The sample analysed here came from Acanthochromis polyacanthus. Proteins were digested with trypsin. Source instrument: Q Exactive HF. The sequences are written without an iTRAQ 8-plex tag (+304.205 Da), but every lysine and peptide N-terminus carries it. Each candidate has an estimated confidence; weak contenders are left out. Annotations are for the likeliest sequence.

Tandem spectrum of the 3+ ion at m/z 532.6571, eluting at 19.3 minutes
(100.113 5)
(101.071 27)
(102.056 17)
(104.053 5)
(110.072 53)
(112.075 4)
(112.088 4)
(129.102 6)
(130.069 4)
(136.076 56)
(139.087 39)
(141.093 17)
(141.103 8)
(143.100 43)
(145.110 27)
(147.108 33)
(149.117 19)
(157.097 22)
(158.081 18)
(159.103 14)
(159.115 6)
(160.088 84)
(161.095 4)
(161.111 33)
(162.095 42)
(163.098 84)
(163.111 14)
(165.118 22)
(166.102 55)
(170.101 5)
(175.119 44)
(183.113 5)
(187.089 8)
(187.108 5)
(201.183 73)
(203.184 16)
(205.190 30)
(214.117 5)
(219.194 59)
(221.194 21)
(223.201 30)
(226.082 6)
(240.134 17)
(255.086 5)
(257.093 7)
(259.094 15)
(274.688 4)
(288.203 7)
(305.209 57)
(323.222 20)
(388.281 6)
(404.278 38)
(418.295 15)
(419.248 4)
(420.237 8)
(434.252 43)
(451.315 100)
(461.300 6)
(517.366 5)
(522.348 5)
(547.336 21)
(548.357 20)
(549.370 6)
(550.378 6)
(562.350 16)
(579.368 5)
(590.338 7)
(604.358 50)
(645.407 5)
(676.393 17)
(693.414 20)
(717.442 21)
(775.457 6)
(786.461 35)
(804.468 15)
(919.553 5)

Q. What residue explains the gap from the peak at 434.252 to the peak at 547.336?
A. A gap of 113.084 fits leucine or isoleucine (L/I), residue mass 113.084.

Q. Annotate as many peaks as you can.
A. imm(Q) at 101.071 | imm(E) at 102.056 | whole tag at 305.209 | b1 at 434.252 | y1 at 451.315 | b2 at 547.336 | y2-17 at 562.350 | y2 at 579.368 | b3 at 604.358 | y3-17 at 676.393 | y3 at 693.414 | b4 at 717.442 | y4-17 at 775.457 | b5-18 at 786.461 | b5 at 804.468

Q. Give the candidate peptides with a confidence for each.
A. ELGLSVNQK
P(correct): 99%

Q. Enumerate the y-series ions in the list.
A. y1, y2 and y3.